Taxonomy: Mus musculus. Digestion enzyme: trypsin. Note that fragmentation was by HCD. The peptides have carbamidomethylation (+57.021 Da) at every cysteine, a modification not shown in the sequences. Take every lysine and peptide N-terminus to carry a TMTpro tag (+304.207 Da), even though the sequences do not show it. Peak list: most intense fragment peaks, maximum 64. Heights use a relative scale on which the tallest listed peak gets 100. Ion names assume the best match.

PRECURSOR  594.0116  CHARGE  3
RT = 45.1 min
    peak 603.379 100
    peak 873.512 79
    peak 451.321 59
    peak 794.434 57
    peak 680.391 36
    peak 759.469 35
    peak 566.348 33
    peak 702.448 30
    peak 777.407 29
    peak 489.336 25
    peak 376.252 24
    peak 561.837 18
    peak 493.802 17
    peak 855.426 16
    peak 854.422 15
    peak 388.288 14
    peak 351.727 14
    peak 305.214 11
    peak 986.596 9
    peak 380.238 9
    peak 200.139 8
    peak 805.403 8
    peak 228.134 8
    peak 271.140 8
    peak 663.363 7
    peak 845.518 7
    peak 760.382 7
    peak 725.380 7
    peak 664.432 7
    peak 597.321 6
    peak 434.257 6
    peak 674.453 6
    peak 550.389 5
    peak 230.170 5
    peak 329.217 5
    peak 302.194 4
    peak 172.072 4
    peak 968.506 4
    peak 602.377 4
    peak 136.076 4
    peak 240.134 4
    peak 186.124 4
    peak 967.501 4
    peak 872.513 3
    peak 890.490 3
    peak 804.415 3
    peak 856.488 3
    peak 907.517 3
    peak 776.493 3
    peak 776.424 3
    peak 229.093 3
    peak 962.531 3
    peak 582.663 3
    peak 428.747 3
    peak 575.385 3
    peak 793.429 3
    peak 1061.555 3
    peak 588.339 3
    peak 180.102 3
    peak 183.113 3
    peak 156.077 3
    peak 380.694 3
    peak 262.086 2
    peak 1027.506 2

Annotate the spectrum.
451.32 y1 +K; 566.35 y2 +D; 680.39 y3 +N; 794.43 y4 +N; 907.52 y5 +I; 376.25 b1 +A; 489.34 b2 +I; 603.38 b3 +N; 702.45 b4 +V; 759.47 b5 +G; 873.51 b6 +N; 986.60 b7 +I; 663.36 y3-NH3; 776.42 y4-H2O; 777.41 y4-NH3; 890.49 y5-NH3; 1061.56 y7-NH3; 856.49 b6-NH3; 575.39 a3; 674.45 a4; 845.52 a6; 588.34 p-NH3 3+; 172.07 internal GN; 200.14 internal IN-CO; 228.13 internal IN; 229.09 internal NN; 271.14 internal NVG; 305.21 intact tag

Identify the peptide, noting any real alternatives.
AINVGNINNDK
ID confidence: secure
Not ruled out: none in contention

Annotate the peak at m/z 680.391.
The ion y3 accounts for m/z 680.391: the last 3 residues (NDK), charge 1+.

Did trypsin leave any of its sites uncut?
No missed cleavages.

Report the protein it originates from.
Glutamate receptor 2 (Gria2, P23819), residues 177 to 187.

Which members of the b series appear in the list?
b1, b2, b3, b4, b5, b6 and b7.